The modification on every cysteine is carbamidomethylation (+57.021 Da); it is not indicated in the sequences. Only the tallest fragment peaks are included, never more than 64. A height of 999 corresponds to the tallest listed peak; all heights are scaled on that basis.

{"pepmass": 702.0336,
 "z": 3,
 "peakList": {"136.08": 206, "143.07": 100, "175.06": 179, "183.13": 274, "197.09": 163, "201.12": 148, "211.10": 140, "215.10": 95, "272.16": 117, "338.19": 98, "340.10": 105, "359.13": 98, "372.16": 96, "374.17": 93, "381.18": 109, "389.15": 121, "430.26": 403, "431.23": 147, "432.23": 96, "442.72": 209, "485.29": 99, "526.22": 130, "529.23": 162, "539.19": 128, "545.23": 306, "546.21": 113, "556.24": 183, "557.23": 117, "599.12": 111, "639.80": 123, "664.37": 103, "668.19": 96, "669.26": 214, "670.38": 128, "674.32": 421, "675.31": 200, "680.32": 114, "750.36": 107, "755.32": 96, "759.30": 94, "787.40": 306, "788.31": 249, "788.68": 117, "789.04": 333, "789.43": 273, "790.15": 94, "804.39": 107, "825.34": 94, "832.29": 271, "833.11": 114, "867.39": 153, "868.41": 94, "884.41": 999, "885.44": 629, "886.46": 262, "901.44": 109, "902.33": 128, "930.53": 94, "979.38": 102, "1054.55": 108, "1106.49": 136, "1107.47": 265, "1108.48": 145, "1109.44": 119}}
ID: PSSHFLYFAGLPIEDAAIR
Confidence: 0.99
Modifications: none | Share of listed intensity explained: 56% | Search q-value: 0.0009 | Protein match: Xaa-Pro aminopeptidase (Tery_3411, Q10Z13) | Protein positions: 50-68 | Neutral mass: 2103.079 Da | Order not fixed by the main ion series: P1-S3, H4-F5, A17-I18
Annotation: 136.08 = Y immonium | 175.06 = y1+ | 272.16 = b3+ | 359.13 = y3+ | 381.18 = a4+ | 430.26 = y4+ | 431.23 = y4+ M+1 | 442.72 = y8++ | 526.22 = b9++ | 545.23 = y5+ | 546.21 = y5+ M+1 | 556.24 = b5+ | 669.26 = b6+ | 674.32 = y6+ | 675.31 = y6+ M+1 | 787.40 = y7+ | 804.39 = a7+ | 832.29 = b7+ | 833.11 = b7+ M+1 | 867.39 = y8-NH3+ | 868.41 = y8-NH3+ M+1 | 884.41 = y8+ | 885.44 = y8+ M+1 | 979.38 = b8+ | 1054.55 = y10+ | 1107.47 = b10+ | 1108.48 = b10+ M+1

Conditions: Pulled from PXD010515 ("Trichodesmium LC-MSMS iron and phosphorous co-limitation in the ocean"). Organism: Trichodesmium erythraeum IMS101. Conditions of this sample: strain: IMS101. Digest: trypsin. Tandem mass spectra were obtained on Orbitrap Fusion. Fragment m/z values are accurate only to about 0.5.